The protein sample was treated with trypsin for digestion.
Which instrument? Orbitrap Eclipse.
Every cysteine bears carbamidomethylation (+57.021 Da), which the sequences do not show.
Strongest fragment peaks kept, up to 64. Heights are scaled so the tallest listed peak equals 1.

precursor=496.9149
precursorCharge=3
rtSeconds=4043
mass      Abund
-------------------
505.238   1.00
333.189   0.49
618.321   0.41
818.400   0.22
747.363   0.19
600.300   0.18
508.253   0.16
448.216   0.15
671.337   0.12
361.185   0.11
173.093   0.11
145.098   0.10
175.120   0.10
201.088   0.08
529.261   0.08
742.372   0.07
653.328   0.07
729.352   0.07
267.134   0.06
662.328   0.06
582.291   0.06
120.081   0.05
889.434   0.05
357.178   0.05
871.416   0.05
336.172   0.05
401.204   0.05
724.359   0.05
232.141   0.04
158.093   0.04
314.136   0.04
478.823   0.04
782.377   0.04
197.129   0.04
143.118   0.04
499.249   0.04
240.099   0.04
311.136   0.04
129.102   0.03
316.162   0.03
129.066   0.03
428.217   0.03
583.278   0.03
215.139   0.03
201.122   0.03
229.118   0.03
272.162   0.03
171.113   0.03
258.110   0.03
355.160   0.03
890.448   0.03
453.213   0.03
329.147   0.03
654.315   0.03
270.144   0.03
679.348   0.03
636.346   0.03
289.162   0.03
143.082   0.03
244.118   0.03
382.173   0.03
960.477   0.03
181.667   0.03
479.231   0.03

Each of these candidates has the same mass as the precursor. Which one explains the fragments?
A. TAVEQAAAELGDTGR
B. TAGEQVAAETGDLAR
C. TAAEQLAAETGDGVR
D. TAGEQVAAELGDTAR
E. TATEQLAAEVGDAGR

The answer is A, TAVEQAAAELGDTGR.

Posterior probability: 0.99
Labelled peaks:
int. AA 143.082
int. AV-CO 143.118
a2 145.098
y1-NH3 158.093
int. AV 171.113
b2 173.093
y1 175.120
int. AE 201.088
int. VE-CO 201.122
int. VE 229.118
y2 232.141
int. EQ-H2O 240.099
y5-H2O²⁺ 244.118
int. EQ 258.110
b3 272.162
int. EQA-H2O 311.136
y3-NH3 316.162
int. EQA 329.147
y3 333.189
int. VEQ 357.178
b4 401.204
int. AVEQ 428.217
y4 448.216
y5 505.238
b5 529.261
b6-H2O 582.291
b6-NH3 583.278
b6 600.300
y6 618.321
b7-H2O 653.328
b7-NH3 654.315
b7 671.337
b8-H2O 724.359
y7-H2O 729.352
b8 742.372
y7 747.363
y8 818.400
b9 871.416
y9 889.434
y10 960.477